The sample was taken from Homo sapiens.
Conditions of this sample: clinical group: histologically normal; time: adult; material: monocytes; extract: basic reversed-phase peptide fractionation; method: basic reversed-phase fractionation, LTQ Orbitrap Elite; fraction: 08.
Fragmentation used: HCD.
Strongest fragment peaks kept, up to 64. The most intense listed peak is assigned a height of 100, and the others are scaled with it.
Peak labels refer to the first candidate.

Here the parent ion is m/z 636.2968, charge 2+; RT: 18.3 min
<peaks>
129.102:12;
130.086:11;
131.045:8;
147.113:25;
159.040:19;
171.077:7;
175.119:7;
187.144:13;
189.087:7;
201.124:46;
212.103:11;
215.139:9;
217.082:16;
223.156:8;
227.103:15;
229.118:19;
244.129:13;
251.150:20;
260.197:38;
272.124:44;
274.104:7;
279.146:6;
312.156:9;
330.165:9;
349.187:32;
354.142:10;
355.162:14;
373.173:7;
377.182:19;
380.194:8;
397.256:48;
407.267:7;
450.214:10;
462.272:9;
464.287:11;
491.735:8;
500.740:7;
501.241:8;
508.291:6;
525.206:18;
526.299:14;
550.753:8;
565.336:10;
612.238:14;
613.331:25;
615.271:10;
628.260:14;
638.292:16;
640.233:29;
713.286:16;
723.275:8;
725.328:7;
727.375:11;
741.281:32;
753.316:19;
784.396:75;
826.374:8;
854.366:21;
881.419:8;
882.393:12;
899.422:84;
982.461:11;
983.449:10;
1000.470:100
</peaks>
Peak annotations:
- 147.113: y1 +K
- 260.197: y2 +L
- 397.256: y3 +H
- 526.299: y4 +E
- 613.331: y5 +S
- 727.375: y6 +N
- 784.396: y7 +G
- 899.422: y8 +D
- 450.214: y8²⁺
- 1000.470: y9 +T
- 500.740: y9²⁺
- 159.040: b1 +(+43.01)-D
- 272.124: b2 +I
- 373.173: b3 +T
- 129.102: y1-H2O
- 130.086: y1-NH3
- 508.291: y4-H2O
- 881.419: y8-H2O
- 882.393: y8-NH3
- 982.461: y9-H2O
- 983.449: y9-NH3
- 491.735: y9-H2O²⁺
- 355.162: b3-H2O
- 131.045: a1
- 244.129: a2
- 187.144: internal IT-CO
- 189.087: internal TD-CO
- 215.139: internal IT
- 217.082: internal TD
- 223.156: internal HL-CO
- 251.150: internal HL
- 274.104: internal TDG
- 312.156: internal ITD-H2O
- 330.165: internal ITD
- 354.142: internal SEH
- 380.194: internal EHL
- 501.241: y9²⁺ M+1
Candidate: (+43.01)-DITDGNSEHLK
Certainty: 99%
Molecular formula: C51H82N16O22 | Share of listed intensity explained: 64% | Bond coverage: 10 of 10 | Source protein: Vesicular integral-membrane protein VIP36 (LMAN2, Q12907) | Protein positions: 45-55 | Protein's organism: Homo sapiens